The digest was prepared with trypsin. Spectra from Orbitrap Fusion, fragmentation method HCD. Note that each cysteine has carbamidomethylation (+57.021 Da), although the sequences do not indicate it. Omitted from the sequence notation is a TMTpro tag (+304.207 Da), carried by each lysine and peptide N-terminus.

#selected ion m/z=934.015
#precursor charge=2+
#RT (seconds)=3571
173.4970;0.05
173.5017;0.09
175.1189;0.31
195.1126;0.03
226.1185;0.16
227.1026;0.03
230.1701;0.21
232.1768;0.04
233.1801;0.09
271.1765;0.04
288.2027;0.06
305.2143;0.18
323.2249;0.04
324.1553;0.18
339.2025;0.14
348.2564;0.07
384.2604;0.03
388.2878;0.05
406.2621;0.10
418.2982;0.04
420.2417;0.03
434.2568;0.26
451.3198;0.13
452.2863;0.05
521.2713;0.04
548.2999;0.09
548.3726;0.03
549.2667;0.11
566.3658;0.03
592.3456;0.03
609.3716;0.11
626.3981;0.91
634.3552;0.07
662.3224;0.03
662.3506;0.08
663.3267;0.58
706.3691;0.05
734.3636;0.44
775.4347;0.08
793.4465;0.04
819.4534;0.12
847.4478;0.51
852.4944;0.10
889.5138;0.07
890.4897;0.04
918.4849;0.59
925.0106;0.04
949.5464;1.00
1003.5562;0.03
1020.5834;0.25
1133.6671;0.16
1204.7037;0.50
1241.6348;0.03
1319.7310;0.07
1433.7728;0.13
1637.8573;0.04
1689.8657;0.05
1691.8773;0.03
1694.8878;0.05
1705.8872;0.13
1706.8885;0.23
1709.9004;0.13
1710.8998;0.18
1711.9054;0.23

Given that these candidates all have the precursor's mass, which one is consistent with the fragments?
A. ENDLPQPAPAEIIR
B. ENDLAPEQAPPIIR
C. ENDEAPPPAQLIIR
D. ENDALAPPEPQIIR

D: ENDALAPPEPQIIR. Ion matches (b and y): 8 for A, 10 for B, 8 for C and 17 for D.

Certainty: secure
Fragment ions: 175.1189 (y1); 195.1126 (PP internal); 226.1185 (PQ internal); 227.1026 (PE internal); 271.1765 (y2-NH3); 288.2027 (y2); 305.2143 (cleaved tag); 324.1553 (PPE internal); 339.2025 (PQI internal); 384.2604 (y3-NH3); 406.2621 (a1); 434.2568 (b1); 452.2863 (PQII internal); 548.2999 (b2); 549.2667 (PPEPQ internal); 609.3716 (y5-NH3); 626.3981 (y5); 662.3506 (PPEPQI internal); 663.3267 (b3); 706.3691 (a4); 734.3636 (b4); 819.4534 (a5); 847.4478 (b5); 852.4944 (y7); 890.4897 (a6); 918.4849 (b6); 925.0106 (prec-H2O++); 949.5464 (y8); 1003.5562 (y9-NH3); 1020.5834 (y9); 1133.6671 (y10); 1204.7037 (y11); 1241.6348 (b9); 1319.7310 (y12); 1433.7728 (y13)